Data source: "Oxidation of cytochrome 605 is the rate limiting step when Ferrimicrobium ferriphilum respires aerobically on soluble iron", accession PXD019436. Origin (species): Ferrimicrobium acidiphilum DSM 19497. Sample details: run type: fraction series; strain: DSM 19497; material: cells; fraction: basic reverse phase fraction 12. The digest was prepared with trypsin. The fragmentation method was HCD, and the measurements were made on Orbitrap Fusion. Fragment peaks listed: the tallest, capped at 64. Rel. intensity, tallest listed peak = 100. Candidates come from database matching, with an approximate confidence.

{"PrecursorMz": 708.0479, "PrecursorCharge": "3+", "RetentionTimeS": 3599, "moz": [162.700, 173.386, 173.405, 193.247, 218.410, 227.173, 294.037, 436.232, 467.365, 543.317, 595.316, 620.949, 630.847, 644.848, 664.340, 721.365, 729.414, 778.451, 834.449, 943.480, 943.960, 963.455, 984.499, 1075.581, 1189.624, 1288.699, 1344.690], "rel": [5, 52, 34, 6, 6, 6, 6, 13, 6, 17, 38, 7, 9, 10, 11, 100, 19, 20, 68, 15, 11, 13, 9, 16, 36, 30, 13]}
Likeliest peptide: LLESVHVPAENVIGEVGGFR
Estimated confidence: 0.90
PTMs: none
Monoisotopic mass: 2121.1219 Da
Mass error: +0.0 ppm
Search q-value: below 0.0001
Protein's organism: Ferrimicrobium acidiphilum
Neutral mass: 2121.122 Da
Identified fragments: 436.232 = y4 | 664.340 = y6 | 721.365 = y7 | 834.449 = y8 | 1344.690 = y13 | 227.173 = b2 | 778.451 = b7 | 1075.581 = b10 | 1189.624 = b11 | 595.316 = b11^2+ | 1288.699 = b12 | 644.848 = b12^2+